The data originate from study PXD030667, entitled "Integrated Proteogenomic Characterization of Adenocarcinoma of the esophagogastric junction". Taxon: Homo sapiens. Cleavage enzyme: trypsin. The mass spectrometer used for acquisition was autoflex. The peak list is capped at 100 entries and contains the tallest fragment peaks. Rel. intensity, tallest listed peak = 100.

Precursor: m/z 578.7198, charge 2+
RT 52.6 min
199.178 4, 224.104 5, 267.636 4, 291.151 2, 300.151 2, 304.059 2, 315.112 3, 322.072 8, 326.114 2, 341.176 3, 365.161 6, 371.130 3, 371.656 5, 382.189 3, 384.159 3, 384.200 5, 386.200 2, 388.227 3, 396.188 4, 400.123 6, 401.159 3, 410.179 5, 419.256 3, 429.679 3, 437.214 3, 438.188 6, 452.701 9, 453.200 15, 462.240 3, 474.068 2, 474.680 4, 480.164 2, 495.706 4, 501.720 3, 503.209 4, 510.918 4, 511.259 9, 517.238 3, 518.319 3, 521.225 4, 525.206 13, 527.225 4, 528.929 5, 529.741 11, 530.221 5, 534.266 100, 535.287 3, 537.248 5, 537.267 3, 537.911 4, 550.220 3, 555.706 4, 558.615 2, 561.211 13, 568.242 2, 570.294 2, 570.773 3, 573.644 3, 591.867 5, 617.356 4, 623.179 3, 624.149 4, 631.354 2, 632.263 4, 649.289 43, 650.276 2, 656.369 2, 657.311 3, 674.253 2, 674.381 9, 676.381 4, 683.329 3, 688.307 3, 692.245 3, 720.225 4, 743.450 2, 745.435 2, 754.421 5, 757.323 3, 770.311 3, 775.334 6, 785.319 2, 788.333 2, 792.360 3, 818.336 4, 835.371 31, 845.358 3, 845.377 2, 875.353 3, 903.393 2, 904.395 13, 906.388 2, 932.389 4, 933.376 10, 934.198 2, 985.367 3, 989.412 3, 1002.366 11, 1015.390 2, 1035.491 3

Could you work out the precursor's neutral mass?
1155.425 Da. Working: subtract the proton mass 1.00728 from the m/z, then multiply by 2.

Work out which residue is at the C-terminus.
D (aspartate).

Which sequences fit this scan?
GPS[+79.9663]WDPFRD (confidence 99%)

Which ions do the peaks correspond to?
224.104 [b3-H3PO4], 267.636 [y4++], 410.179 [b4-H3PO4], 437.214 [y3], 452.701 [y7-H3PO4++], 503.209 [b8-H2O++], 517.238 [y4-NH3], 525.206 [b5-H3PO4], 529.741 [prec-H3PO4++], 534.266 [y4], 550.220 [y8++], 623.179 [b5], 632.263 [y5-NH3], 649.289 [y5], 692.245 [a6], 720.225 [b6], 818.336 [y6-NH3], 835.371 [y6], 904.395 [y7-H3PO4], 1002.366 [y7]

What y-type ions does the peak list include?
y3, y4, y5, y6, y7 and y8.

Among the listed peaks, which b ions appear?
b5 and b6.

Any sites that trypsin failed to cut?
1, located after R8.